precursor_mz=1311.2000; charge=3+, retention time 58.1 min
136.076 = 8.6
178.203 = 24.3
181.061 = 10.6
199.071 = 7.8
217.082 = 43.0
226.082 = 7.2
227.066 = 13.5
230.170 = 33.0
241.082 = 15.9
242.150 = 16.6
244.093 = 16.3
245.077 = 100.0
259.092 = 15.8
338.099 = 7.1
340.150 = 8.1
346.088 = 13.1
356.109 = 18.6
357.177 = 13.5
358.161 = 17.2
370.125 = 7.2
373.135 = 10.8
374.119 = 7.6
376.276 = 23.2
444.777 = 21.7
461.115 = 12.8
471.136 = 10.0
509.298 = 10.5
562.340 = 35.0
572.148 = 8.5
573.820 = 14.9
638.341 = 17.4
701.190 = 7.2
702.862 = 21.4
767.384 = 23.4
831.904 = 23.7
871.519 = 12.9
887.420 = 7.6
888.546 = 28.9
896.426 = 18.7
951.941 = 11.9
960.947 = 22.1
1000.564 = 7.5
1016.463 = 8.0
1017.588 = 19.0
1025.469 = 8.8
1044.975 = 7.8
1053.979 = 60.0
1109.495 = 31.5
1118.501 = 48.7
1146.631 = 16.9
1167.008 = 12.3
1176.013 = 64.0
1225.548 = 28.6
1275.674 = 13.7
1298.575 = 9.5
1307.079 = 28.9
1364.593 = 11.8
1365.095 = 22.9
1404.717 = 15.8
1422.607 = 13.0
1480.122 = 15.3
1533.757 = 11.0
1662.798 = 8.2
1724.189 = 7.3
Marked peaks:
imm Y	136.076
a2+	217.082
b2-H2O+	227.066
whole tag	230.170
internal-EE-H2O	241.082
internal-IQ	242.150
internal-QD	244.093
b2+	245.077
internal-EE	259.092
b3-H2O+	340.150
internal-DDD	346.088
internal-DEE-H2O	356.109
internal-IQD	357.177
b3+	358.161
internal-QDE	373.135
internal-DEE	374.119
y1+	376.276
y6++	444.777
internal-DDDD	461.115
y7++	509.298
y3+	562.340
y8++	573.820
y9++	638.341
y10++	702.862
y11++	767.384
y12++	831.904
y6-NH3+	871.519
y13-H2O++	887.420
y6+	888.546
y13++	896.426
y14-H2O++	951.941
y14++	960.947
y7-NH3+	1000.564
y15-H2O++	1016.463
y7+	1017.588
y15++	1025.469
y16-H2O++	1044.975
y16++	1053.979
y17-H2O++	1109.495
y17++	1118.501
y8+	1146.631
y18-H2O++	1167.008
y18++	1176.013
y19++	1225.548
y9+	1275.674
y20-NH3++	1298.575
y20++	1307.079
y21++	1364.593
y21++ 13C	1365.095
y10+	1404.717
y11+	1533.757
y12+	1662.798
First choice: DEIQDEEDDDDYVDEGEEEEEEEEEGLRGEK[+229.1629] - confident, 99%
Mass error: +0.2 ppm
Explained intensity: 90%
Bond coverage: 20 of 30
Precursor neutral mass: 3930.578 Da
Order not shown by the fragments: D1-E2, Q4-D10, G26-R28, G29-E30

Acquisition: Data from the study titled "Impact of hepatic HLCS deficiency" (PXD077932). The sample is from Mus musculus. Recorded for this sample: run type: fraction series; material: liver; genotype: Hlcs floxed; time: 24 h fasted; tmt mix: eGFP-injected control and iCre-injected Hlcs liver knockout; fraction: 7. The enzyme used for digestion was trypsin. Data were collected with HCD fragmentation on Orbitrap Fusion Lumos.